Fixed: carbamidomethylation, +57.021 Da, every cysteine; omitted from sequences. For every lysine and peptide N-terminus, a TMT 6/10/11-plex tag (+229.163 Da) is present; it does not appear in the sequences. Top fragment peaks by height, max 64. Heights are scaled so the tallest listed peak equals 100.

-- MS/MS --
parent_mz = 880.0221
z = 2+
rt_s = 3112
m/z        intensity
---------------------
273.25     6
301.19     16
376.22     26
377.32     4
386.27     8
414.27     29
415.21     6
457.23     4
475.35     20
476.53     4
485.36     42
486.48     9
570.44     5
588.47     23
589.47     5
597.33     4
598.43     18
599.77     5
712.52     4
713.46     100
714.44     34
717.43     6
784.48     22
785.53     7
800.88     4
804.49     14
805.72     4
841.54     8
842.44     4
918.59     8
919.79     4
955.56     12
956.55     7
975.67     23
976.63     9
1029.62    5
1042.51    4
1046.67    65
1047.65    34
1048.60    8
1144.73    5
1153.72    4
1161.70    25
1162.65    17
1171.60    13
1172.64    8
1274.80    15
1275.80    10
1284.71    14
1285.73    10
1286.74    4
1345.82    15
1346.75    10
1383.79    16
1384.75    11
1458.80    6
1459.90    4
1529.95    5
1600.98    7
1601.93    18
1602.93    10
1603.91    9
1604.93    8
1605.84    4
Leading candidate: ALALDAGNSEIVK
Assignment confidence: 0.99
Modified residues: only the fixed ones | Chemical formula: C72[13C]8H137N17[15N]2O24 | Theoretical neutral mass: 1758.0293 Da | Precursor mass error: +0.2 ppm | Intensity explained: 88% | Cleavages seen: 12 of 12 | From protein: Uncharacterized protein (PECAL_4P08360, A0A8J2SSQ9) | Protein positions: 112-124 | Organism: Pelagomonas calceolata
Assigned peaks:
a1	273.25
b1	301.19
y1	376.22
y1 isotope	377.32
a2	386.27
b2	414.27
b2 isotope	415.21
y2	475.35
y2 isotope	476.53
b3	485.36
b3 isotope	486.48
y3	588.47
y3 isotope	589.47
b4	598.43
b5	713.46
b5 isotope	714.44
y4	717.43
b6	784.48
b6 isotope	785.53
y5	804.49
b7	841.54
b7 isotope	842.44
y6	918.59
b8	955.56
b8 isotope	956.55
y7	975.67
y7 isotope	976.63
y8-NH3	1029.62
b9	1042.51
y8	1046.67
y8 isotope	1047.65
y9-NH3	1144.73
b10-H2O	1153.72
y9	1161.70
y9 isotope	1162.65
b10	1171.60
b10 isotope	1172.64
y10	1274.80
y10 isotope	1275.80
b11	1284.71
b11 isotope	1285.73
y11	1345.82
y11 isotope	1346.75
b12	1383.79
b12 isotope	1384.75
y12	1458.80
y12 isotope	1459.90

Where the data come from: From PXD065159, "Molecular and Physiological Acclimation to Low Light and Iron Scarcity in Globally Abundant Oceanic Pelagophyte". The material is from Pelagomonas calceolata. Conditions of this sample: strain: CCMP1756; material: cells; medium: Aquil synthetic seawater; mixed conditions: iron replete, deplete and resupply at high and low light, day and night, plus pooled reference; fraction: 9. Enzymatic digestion was performed using trypsin. Fragment spectra were generated by CID and measured on LTQ Orbitrap Velos. Fragment tolerance: 0.5 m/z.